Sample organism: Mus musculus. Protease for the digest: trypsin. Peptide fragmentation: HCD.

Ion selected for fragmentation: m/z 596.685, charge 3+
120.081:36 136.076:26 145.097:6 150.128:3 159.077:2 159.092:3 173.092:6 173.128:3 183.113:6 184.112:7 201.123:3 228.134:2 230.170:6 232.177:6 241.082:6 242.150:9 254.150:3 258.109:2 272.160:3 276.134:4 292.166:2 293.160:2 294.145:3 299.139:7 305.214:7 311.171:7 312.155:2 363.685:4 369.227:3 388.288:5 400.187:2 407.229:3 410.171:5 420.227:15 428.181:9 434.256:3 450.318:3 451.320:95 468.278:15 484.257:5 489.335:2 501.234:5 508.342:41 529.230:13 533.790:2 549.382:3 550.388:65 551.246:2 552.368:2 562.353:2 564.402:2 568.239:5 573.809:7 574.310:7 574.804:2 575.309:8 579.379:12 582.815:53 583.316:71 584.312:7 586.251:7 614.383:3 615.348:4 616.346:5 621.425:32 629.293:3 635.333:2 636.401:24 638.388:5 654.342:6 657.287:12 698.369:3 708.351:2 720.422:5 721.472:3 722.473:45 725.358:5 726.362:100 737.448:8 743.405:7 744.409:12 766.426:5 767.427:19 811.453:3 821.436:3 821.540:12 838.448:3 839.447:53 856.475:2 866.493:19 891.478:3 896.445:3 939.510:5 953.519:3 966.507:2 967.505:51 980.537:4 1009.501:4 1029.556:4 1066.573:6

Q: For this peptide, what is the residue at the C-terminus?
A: Lysine, written K.

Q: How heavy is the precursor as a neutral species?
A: Mass (neutral) 1787.033 Da, computed as (m/z − 1.00728) × 3.

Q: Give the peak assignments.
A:
451.320  y1+ +K[+304.2071]
550.388  y2+ +V
621.425  y3+ +A
722.473  y4+ +T
821.540  y5+ +V
468.278  b1+ +[+304.2071]-Y
726.362  b3+ +EE
839.447  b4+ +L
967.505  b5+ +Q
1066.573  b6+ +V
708.351  b3-H2O+
821.436  b4-H2O+
698.369  a3+
811.453  a4+
939.510  a5+
145.097  internal TA-CO
173.092  internal TA
173.128  internal VT-CO
183.113  internal VT-H2O
201.123  internal VT
228.134  internal QV
242.150  internal LQ
254.150  internal VTA-H2O
272.160  internal VTA
136.076  Imm-Y
305.214  intact tag

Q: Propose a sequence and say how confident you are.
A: {"[+304.2071]-YEELQVTAVK[+304.2071]": "firm"}

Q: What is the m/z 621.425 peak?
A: The identity of the m/z 621.425 peak is y3+: the last 3 residues (AVK), charge 1+.

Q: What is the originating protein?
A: Keratin, type II cytoskeletal 2 epidermal (Krt2, Q3TTY5), residues 396 to 405.

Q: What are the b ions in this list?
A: b1, b3, b4, b5 and b6.

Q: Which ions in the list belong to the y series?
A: y1, y2, y3, y4 and y5.